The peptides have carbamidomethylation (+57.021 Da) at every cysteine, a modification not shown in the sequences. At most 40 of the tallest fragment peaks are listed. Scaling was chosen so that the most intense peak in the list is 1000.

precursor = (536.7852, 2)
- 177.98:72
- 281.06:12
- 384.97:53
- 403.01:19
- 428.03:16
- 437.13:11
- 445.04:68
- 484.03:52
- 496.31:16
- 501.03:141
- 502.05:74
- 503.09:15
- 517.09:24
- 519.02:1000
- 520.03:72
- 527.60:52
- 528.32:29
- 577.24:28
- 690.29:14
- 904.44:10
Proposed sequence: PATLIGTEDR - strong
Chemical formula: C45H77N13O17 | Calculated monoisotopic mass: 1071.5560 Da | Cleavages seen: 1 of 9 | Order taken from the database: P1-I5, G6-R10
Marked peaks: 496.31 = b5, 577.24 = y5

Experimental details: Digested with trypsin. Peptide fragmentation: CID. Fragment tolerance: 0.5 m/z.